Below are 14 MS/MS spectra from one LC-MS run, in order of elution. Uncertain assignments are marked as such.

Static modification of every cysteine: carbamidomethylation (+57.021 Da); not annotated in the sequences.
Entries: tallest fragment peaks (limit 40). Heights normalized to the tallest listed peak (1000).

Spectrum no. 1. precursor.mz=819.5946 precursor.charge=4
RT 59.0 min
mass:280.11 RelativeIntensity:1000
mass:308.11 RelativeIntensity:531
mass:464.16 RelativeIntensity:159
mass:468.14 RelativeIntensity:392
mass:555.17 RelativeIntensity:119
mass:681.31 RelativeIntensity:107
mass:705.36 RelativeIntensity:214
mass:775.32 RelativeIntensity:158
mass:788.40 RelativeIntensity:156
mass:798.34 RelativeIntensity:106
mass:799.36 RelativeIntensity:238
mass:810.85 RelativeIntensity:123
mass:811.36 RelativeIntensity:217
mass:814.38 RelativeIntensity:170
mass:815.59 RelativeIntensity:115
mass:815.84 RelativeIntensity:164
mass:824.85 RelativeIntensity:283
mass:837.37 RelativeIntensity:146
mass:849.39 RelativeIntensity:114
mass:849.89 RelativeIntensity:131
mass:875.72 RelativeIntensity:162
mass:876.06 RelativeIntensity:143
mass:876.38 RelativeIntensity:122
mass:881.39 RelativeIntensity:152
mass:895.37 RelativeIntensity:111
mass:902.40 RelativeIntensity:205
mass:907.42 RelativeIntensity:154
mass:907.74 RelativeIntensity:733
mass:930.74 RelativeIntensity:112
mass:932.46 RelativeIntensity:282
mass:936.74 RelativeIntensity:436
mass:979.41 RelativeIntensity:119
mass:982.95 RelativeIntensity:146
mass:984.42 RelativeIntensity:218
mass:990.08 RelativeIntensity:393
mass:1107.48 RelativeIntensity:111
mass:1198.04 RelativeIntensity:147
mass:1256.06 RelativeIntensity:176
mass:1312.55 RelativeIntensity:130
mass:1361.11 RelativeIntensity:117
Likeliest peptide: CFCSPNN[+0.9840]GLTCHEAGCPSGHVCEIQAGVR (75%) / CFCSPN[+0.9840]NGLTCHEAGCPSGHVCEIQAGVR (15%) / something else (10%)
These differ only in where the modification sits.
Protein match: Mucin-2 (Fcgbp, E9Q9C6)
Annotation (best match): y8 = 932.46, y13^2 = 705.36, y16^2 = 849.39, y22^2 = 1198.04, y23^3 = 837.37, y24^2 = 1312.55, y25^2 = 1361.11, y25^3 = 907.74, y26^3 = 936.74, y27^3 = 990.08, b2 = 308.11, b3 = 468.14, b4 = 555.17, a2 = 280.11, y16^2 13C = 849.89

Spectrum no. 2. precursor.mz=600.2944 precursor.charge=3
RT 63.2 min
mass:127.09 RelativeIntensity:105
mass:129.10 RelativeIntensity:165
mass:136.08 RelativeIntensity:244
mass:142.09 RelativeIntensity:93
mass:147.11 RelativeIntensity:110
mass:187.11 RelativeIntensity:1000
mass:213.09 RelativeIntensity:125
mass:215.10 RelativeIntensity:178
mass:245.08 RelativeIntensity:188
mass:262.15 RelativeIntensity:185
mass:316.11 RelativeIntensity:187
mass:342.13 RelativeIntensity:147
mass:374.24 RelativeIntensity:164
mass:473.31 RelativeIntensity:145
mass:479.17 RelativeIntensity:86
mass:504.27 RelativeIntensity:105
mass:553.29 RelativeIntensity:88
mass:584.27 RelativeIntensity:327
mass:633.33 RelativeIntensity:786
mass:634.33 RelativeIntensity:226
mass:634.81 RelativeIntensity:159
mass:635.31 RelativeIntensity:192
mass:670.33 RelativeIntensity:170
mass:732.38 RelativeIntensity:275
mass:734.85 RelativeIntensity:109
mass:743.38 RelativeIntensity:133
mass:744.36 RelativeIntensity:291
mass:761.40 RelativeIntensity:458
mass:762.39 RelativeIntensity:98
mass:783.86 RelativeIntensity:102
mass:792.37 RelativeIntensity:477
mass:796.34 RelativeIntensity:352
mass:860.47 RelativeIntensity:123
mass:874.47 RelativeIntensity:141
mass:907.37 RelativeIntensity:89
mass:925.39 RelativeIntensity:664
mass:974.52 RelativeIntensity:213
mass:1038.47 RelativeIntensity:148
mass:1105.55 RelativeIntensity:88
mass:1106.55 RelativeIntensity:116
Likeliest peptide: KYEYPDELQCVNLK (99%)
Cleavages seen: 8 of 13
Protein match: Kallikrein-1 (Klk1, P15947)
Stretches of unproven order: K1-Y4, P5-D6, N12-L13
Annotation: y1 = 147.11, y3 = 374.24, y4 = 473.31, y5 = 633.33, y6 = 761.40, y7 = 874.47, b4 = 584.27, b6 = 796.34, b7 = 925.39, b8 = 1038.47, y1-H2O = 129.10, y6-NH3 = 744.36, b7-H2O = 907.37, int. PD = 213.09, int. DE = 245.08, int. PDE = 342.13, imm Y = 136.08

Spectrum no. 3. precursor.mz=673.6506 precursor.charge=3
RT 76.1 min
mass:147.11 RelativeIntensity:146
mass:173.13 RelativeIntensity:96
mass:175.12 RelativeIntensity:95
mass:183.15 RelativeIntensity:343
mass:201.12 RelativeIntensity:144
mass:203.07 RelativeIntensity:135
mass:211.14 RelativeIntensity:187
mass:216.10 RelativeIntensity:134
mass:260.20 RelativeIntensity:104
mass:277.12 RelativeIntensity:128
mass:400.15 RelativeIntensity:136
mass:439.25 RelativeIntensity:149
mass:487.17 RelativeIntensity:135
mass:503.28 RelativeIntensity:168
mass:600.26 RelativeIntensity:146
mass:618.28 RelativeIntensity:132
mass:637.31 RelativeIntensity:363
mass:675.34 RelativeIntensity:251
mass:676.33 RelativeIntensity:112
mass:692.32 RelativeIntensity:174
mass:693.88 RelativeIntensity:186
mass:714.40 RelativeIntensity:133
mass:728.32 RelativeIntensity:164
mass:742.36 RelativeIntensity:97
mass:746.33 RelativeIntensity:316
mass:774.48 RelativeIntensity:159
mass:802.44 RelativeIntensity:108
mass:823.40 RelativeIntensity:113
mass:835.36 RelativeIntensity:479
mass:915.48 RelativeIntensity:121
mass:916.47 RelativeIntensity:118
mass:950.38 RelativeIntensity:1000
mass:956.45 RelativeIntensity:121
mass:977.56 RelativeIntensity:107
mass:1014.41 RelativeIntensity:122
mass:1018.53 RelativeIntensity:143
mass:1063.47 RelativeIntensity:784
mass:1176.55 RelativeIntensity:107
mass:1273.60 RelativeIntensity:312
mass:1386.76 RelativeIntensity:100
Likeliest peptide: SDSQSLQPLLDCGDNEIK (99%)
Cleavages seen: 10 of 17
Protein match: Pancreatic secretory granule membrane major glycoprotein GP2 (Gp2, Q9D733)
Stretches of unproven order: S1-D2, S3-Q7, G13-D14, N15-E16
Annotation: y1 = 147.11, y2 = 260.20, y4 = 503.28, y6 = 675.34, y7 = 835.36, y8 = 950.38, y9 = 1063.47, y10 = 1176.55, y11 = 1273.60, y11^2 = 637.31, b2 = 203.07, b7 = 746.33, y12-H2O^2 = 692.32, b4-H2O = 400.15, b5-H2O = 487.17, b6-H2O = 600.26, b7-H2O = 728.32, int. SL-CO = 173.13, int. PL-CO = 183.15, int. SL = 201.12, int. PL = 211.14, int. SQ = 216.10

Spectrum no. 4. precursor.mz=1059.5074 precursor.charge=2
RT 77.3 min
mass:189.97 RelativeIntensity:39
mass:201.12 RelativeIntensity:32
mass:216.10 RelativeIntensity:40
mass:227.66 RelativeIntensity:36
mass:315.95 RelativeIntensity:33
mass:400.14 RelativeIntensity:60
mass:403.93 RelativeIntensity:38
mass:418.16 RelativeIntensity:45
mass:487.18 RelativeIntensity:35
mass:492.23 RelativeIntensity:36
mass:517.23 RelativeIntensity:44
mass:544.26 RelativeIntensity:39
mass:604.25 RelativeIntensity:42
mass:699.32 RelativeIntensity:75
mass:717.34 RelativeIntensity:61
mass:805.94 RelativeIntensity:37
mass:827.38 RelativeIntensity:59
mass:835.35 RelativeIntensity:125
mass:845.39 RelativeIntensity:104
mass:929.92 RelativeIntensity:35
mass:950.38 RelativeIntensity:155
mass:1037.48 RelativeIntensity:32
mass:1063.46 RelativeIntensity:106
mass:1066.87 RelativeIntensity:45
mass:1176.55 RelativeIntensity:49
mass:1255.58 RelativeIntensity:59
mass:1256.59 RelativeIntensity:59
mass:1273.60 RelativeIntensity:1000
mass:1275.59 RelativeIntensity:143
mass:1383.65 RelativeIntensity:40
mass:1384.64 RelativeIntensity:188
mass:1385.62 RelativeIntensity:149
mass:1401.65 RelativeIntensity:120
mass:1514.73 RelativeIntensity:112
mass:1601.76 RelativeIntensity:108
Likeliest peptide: VSDSQSLQPLLDCGDNEIK (90%)
Cleavages seen: 8 of 18
Protein match: Pancreatic secretory granule membrane major glycoprotein GP2 (Gp2, Q9D733)
Stretches of unproven order: V1-Q5, C13-K19
Annotation: y7 = 835.35, y8 = 950.38, y9 = 1063.46, y10 = 1176.55, y11 = 1273.60, y12 = 1401.65, y13 = 1514.73, y14 = 1601.76, b5 = 517.23, b6 = 604.25, b7 = 717.34, b8 = 845.39, y11-H2O = 1255.58, y11-NH3 = 1256.59, y12-H2O = 1383.65, y12-NH3 = 1384.64, b7-H2O = 699.32, b8-H2O = 827.38, int. SQ = 216.10, int. SDSQ = 418.16

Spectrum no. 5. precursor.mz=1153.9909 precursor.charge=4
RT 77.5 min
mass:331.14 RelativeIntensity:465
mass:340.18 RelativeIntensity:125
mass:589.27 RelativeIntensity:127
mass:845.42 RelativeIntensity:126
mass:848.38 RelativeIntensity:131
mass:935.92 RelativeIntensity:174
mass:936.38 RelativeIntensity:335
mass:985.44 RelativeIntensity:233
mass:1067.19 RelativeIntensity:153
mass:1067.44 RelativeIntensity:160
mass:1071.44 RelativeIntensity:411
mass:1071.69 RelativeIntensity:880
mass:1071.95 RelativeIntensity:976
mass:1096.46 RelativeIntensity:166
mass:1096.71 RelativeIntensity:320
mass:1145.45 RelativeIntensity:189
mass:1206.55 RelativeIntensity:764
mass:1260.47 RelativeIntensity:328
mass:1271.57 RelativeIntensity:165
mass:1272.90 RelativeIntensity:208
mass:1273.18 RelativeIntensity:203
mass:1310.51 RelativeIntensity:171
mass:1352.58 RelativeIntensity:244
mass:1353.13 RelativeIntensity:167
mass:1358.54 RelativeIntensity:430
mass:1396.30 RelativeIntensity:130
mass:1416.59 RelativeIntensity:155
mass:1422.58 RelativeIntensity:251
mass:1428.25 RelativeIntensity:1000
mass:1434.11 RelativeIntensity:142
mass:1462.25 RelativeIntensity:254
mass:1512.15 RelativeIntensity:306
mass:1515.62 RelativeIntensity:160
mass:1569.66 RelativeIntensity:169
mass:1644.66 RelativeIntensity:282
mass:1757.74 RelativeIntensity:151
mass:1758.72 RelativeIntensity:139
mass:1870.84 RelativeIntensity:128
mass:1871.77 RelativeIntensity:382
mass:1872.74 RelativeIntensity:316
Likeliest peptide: ACVPIEQCGCYHN[+0.9840]GVYYEPEESVLIENCQQHCVCQPGK (75%) / something else (25%)
Annotation: y5 = 589.27, y7 = 848.38, y8 = 985.44, y12 = 1515.62, y13 = 1644.66, y14 = 1757.74, y15 = 1870.84, y15^2 = 935.92, y20^2 = 1206.55, y22^2 = 1352.58, y23^2 = 1434.11, y25^2 = 1512.15, y26^2 = 1569.66, y35^3 = 1428.25, b3 = 331.14, y9-NH3 = 1096.46, int. PIE = 340.18

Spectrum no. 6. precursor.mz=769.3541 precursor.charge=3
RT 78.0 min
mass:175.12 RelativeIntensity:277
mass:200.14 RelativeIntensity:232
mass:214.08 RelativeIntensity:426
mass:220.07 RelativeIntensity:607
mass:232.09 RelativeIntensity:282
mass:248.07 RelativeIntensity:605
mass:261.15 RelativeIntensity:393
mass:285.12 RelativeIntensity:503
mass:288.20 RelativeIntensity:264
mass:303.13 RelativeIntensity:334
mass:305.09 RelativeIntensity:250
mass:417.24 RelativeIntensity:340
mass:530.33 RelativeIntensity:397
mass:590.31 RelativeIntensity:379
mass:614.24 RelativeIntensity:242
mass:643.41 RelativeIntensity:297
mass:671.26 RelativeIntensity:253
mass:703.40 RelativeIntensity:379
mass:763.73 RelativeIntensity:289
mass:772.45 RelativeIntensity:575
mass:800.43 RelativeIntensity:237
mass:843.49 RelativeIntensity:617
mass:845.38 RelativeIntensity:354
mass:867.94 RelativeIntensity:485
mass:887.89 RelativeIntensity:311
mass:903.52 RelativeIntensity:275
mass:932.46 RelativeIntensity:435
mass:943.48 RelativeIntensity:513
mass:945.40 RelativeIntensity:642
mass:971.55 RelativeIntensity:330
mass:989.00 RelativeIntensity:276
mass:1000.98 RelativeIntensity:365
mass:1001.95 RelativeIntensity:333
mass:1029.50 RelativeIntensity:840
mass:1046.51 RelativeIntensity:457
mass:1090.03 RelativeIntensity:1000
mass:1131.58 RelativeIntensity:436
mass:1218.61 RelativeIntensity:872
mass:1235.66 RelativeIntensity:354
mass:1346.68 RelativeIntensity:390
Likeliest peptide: CSGDHSEWVESSEALKSQLR selected as M+1 (50%) / something else (50%)
Annotation: y1 = 175.12, y2 = 288.20, y16^2 = 943.48, y17^2 = 1000.98, y18^2 = 1029.50, b2 = 248.07, b3 = 305.09, b17^2 = 945.40, a2 = 220.07

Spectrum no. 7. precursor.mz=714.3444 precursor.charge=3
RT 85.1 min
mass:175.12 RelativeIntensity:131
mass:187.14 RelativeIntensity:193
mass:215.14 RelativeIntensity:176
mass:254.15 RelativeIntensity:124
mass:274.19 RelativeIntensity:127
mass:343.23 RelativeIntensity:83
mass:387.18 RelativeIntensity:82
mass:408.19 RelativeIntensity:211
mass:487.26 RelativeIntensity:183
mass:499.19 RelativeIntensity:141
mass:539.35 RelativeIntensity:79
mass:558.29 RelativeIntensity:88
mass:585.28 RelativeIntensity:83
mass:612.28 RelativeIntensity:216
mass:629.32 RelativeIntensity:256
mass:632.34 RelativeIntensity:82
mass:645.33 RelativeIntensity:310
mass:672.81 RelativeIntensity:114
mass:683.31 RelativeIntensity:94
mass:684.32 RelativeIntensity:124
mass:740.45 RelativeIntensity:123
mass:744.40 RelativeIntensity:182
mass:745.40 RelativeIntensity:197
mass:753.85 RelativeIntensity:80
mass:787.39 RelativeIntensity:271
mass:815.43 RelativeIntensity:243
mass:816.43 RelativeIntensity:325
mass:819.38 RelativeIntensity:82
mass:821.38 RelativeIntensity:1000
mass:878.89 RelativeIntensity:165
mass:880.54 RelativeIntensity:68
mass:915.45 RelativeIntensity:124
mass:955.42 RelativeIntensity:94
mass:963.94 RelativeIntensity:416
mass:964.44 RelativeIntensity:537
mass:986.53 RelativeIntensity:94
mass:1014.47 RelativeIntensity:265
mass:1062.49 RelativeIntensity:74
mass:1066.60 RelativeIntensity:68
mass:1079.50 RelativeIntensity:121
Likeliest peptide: ITGLDPAEPYFQGTPEEVR with a sodium ion in place of a proton (+21.982 Da) (unlocalised) (90%)
Protein match: Pancreatic triacylglycerol lipase (Pnlip, Q6P8U6)
Annotation: y1 = 175.12, y2 = 274.19, y5 = 629.32, y7 = 787.39, y8 = 915.45, y14^2 = 821.38, y15^2 = 878.89, y17^2 = 963.94, y18^2 = 1014.47, b2 = 215.14, b8 = 819.38, b10 = 1079.50, y17-NH3^2 = 955.42, b3-H2O = 254.15, a2 = 187.14, int. TGLD = 387.18, int. PYF = 408.19, y17^2 13C = 964.44

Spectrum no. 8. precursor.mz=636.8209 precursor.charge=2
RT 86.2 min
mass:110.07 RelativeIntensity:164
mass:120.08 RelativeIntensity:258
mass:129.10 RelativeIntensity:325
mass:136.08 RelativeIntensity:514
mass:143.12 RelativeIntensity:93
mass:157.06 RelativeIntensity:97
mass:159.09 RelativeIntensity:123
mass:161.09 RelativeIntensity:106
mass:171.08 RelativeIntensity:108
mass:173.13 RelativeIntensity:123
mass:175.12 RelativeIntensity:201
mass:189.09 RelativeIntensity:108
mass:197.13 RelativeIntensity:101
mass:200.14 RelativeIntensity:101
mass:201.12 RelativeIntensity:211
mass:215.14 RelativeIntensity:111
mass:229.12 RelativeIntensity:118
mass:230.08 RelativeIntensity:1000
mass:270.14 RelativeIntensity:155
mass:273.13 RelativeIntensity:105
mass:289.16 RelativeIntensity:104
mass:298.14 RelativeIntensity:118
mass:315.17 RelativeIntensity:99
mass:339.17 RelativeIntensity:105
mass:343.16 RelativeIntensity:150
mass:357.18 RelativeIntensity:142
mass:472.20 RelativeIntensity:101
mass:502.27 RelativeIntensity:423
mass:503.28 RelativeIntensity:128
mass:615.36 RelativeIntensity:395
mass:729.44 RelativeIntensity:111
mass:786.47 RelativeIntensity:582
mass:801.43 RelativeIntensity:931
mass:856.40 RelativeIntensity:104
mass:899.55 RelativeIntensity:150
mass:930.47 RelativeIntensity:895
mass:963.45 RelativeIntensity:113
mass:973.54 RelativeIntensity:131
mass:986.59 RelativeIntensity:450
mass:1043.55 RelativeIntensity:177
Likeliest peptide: NN[+0.9840]IEWLNVNR (50%) / N[+0.9840]NIEWLNVNR (50%)
These differ only in where the modification sits.
Protein match: Glutamyl aminopeptidase (Enpep, P16406)
Annotation (best match): y1 = 175.12, y2 = 289.16, y4 = 502.27, y5 = 615.36, y6 = 801.43, y7 = 930.47, y8 = 1043.55, b2 = 230.08, b3 = 343.16, b4 = 472.20, a3 = 315.17, int. N[+0.9840]I-CO = 201.12, int. N[+0.9840]I = 229.12, imm W = 159.09

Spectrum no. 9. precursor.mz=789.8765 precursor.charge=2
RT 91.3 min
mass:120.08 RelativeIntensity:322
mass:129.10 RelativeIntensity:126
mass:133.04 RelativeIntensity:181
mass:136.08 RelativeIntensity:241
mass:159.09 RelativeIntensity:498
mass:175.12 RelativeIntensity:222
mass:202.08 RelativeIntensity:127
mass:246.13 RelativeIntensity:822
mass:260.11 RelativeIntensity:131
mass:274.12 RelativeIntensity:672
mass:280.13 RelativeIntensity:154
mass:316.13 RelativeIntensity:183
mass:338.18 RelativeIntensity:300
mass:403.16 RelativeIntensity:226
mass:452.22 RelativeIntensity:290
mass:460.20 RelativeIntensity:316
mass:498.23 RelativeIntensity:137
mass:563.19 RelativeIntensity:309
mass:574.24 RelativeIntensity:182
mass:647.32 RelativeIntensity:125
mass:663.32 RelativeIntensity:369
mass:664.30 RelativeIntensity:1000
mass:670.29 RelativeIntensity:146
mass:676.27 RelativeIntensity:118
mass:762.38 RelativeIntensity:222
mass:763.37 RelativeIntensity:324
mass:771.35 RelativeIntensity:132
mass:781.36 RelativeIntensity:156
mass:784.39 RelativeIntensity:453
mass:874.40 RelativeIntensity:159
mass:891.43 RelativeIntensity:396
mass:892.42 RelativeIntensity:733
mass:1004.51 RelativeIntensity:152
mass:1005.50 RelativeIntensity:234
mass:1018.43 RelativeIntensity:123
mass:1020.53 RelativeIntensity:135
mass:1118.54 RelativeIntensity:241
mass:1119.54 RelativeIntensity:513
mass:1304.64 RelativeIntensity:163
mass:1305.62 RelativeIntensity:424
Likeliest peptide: CLWNIEVPN[+0.9840]NYR (90%)
Cleavages seen: 9 of 11
Protein match: Scavenger receptor cysteine-rich domain-containing protein DMBT1 (Dmbt1, Q60997)
Stretches of unproven order: C1-L2, P8-N9
Annotation: y1 = 175.12, y2 = 338.18, y3 = 452.22, y5 = 664.30, y6 = 763.37, y7 = 892.42, y8 = 1005.50, y9 = 1119.54, y10 = 1305.62, b2 = 274.12, b3 = 460.20, b4 = 574.24, y7-H2O = 874.40, a1 = 133.04, a2 = 246.13, prec-NH3^2 = 781.36, imm Y = 136.08, imm W = 159.09

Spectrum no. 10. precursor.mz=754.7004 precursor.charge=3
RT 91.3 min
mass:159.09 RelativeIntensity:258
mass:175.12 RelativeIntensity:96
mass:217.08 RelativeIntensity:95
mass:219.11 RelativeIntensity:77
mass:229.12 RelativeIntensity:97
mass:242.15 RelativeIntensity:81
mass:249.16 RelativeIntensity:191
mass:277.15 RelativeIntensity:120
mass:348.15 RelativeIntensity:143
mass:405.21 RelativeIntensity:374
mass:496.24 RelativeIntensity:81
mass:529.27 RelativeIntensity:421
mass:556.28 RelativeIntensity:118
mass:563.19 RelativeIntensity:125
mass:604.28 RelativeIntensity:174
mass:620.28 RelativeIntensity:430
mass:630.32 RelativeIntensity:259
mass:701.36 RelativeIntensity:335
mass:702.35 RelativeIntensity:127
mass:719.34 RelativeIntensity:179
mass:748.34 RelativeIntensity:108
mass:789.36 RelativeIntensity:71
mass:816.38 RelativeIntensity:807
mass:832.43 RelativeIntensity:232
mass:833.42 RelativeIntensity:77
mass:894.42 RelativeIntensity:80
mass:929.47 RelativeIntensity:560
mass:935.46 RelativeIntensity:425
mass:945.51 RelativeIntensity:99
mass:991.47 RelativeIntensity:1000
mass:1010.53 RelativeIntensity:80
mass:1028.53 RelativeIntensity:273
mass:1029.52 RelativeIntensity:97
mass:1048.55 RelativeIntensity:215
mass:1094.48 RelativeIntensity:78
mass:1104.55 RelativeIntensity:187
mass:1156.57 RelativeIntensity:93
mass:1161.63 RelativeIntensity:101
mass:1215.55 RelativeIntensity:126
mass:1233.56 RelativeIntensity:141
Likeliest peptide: TDLGPTYNGWQVLDATPQER selected as M+1 (90%)
Cleavages seen: 9 of 19
Protein match: Protein-glutamine gamma-glutamyltransferase E (Tgm3, Q08189)
Stretches of unproven order: T1-D2, L3-Y7, N8-Q11, P17-E19
Annotation: y1 = 175.12, y4 = 529.27, y5 = 630.32, y6 = 701.36, y7 = 816.38, y8 = 929.47, y9 = 1028.53, b2 = 217.08, b7 = 748.34, b11 = 1233.56, y9-H2O = 1010.53, b11-H2O = 1215.55, int. DL = 229.12, imm W = 159.09

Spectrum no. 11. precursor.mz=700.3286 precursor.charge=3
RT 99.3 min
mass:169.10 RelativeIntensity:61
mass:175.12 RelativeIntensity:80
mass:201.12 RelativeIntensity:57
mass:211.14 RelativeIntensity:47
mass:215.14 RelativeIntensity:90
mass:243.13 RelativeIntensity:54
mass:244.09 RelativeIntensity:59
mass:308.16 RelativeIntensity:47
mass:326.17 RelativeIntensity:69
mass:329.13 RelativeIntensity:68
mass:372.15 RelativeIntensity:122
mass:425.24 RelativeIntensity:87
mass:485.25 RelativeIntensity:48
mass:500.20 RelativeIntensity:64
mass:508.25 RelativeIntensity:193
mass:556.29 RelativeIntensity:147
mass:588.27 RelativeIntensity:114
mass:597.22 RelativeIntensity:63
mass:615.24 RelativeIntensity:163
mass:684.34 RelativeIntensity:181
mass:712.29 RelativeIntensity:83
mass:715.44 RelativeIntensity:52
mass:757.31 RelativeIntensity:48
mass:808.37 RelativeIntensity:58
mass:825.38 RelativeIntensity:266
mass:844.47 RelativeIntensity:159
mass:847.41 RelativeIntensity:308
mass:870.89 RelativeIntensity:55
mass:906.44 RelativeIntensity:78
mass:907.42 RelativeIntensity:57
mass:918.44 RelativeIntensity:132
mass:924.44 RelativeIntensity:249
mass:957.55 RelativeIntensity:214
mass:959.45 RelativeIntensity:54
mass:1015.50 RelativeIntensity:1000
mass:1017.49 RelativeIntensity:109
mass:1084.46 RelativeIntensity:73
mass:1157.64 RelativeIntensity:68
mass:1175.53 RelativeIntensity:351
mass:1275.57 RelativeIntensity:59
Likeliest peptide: N[+0.9840]QQQDPLVCPAYQAYFR (80%) / NQ[+0.9840]QQDPLVCPAYQAYFR (20%)
These differ only in where the modification sits.
Annotation (best match): y1 = 175.12, y3 = 485.25, y3^2 = 243.13, y4 = 556.29, y5 = 684.34, y6 = 847.41, y7 = 918.44, y8 = 1015.50, y8^2 = 508.25, y9 = 1175.53, y9^2 = 588.27, b2 = 244.09, b3 = 372.15, b4 = 500.20, b5 = 615.24, b6 = 712.29, b7 = 825.38, b8 = 924.44, b9 = 1084.46, b5-H2O = 597.22, b8-H2O = 906.44, b8-NH3 = 907.42, int. PA = 169.10, int. PL = 211.14, int. DPL = 326.17, int. CPA = 329.13, int. DPLV = 425.24

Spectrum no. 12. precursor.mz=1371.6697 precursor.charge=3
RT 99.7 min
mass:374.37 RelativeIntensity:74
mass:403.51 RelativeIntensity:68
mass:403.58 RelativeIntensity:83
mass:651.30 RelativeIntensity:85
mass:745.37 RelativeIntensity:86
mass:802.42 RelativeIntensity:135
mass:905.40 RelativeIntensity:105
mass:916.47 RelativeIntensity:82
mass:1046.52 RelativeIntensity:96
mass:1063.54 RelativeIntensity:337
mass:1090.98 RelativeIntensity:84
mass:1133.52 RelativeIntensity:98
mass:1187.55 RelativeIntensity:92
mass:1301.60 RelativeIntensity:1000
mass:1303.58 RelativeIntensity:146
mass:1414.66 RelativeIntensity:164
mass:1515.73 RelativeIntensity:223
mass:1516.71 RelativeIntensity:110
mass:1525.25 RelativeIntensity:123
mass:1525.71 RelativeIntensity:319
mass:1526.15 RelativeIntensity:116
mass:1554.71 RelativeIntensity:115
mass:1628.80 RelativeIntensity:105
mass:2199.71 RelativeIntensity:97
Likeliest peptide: SGKDITTVNFPPALASGGGYTM[+15.9949]SSQLTLPAVECPEGESVK selected as M+1 (85%) / something else (15%)
Cleavages seen: 10 of 39
Stretches of unproven order: S1-V8, P11-Q25, P29-A30, V31-E32, P34-K40
Annotation: y7 = 745.37, y8 = 905.40, y10 = 1133.52, y12 = 1301.60, y12^2 = 651.30, y13 = 1414.66, y14 = 1515.73, y15 = 1628.80, y30^2 = 1525.25, b8 = 802.42, b9 = 916.47, b10 = 1063.54, y30-NH3^2 = 1516.71, b10-NH3 = 1046.52

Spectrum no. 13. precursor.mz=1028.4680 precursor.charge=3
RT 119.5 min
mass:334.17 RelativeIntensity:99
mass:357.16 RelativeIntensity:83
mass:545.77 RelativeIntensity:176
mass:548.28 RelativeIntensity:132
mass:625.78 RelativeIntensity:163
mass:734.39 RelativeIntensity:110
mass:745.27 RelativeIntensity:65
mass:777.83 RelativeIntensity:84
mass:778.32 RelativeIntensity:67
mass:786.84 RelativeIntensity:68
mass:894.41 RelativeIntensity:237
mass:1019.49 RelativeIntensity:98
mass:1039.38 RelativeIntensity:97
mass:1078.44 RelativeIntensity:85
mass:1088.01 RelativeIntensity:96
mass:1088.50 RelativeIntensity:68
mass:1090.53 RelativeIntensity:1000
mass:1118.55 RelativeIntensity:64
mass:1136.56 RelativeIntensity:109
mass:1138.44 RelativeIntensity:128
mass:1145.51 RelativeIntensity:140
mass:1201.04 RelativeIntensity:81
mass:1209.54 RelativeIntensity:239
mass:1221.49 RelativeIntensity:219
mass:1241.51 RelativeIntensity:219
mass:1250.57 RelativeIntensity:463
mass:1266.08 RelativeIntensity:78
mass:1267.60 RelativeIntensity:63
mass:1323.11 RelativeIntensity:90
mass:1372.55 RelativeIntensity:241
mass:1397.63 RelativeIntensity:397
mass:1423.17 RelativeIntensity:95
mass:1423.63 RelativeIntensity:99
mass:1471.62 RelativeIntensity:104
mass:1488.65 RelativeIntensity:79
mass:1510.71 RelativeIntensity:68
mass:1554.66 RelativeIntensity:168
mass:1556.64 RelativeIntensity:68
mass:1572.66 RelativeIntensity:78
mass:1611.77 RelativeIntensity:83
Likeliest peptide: YGIPGSICDDYMVTLFCPVCSVCQLK selected as M+1 (90%)
Cleavages seen: 12 of 25
Protein match: Placenta-specific gene 8 protein (Plac8, Q9JI48)
Stretches of unproven order: Y1-I3, P4-D10, P18-V19, S21-V22, C23-K26
Annotation: y4 = 548.28, y6 = 734.39, y7 = 894.41, y9 = 1090.53, y9^2 = 545.77, y10 = 1250.57, y10^2 = 625.78, y11 = 1397.63, y12 = 1510.71, y13 = 1611.77, b3 = 334.17, b10 = 1078.44, b11 = 1241.51, b12 = 1372.55, b13 = 1471.62, b14 = 1572.66, b14-H2O = 1554.66, int. CPV = 357.16

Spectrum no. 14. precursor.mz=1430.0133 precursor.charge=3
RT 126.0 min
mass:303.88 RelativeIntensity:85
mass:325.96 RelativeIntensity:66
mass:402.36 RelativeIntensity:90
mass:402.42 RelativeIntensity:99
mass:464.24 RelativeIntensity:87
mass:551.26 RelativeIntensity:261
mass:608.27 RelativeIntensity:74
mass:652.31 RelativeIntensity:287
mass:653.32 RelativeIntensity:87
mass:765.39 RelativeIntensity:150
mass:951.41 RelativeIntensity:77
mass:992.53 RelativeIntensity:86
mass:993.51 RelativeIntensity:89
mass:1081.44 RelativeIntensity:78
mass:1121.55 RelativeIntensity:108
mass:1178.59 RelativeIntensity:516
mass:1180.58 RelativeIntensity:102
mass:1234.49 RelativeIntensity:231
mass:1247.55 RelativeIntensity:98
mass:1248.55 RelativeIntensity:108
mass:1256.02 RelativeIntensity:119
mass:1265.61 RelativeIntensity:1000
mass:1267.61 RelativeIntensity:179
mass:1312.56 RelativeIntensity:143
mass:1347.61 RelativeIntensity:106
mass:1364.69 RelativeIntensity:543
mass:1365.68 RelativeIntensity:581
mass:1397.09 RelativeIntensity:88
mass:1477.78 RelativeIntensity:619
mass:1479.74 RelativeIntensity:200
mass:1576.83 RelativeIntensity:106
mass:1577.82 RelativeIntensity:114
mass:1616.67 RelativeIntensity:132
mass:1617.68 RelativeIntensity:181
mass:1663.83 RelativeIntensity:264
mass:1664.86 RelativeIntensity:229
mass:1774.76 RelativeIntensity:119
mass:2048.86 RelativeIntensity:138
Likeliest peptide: ALESFDN[+0.9840]GDHFPVWGTCLGFEELSVLVSGENLLTSTDTK selected as M+2 (90%)
Cleavages seen: 11 of 38
Protein match: Gamma-glutamyl hydrolase (Ggh, Q9Z0L8)
Stretches of unproven order: A1-F11, P12-W14, G15-T16, C17-S24, V25-L26, E30-L32, S35-K39
Annotation: y5 = 551.26, y6 = 652.31, y7 = 765.39, y10 = 1121.55, y11 = 1178.59, y12 = 1265.61, y13 = 1364.69, y15 = 1576.83, b11 = 1234.49, b14 = 1616.67, b16 = 1774.76, y13 13C = 1365.68, y15 13C = 1577.82, b14 13C = 1617.68

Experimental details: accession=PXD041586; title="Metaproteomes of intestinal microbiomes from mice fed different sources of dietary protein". Fecal pellets bead-beaten in SDT buffer, FASP with trypsin digestion; 600 ng peptides on 75 cm C18 EASY-Spray column, 140-min gradient, Q Exactive HF data-dependent acquisition; spectral counting. Experimental condition: strain: C57BL/6J; material: feces; treatment: 20% casein protein diet. Proteins were proteolysed with trypsin. The measurements used Q Exactive HF as the mass spectrometer and HCD for fragmentation.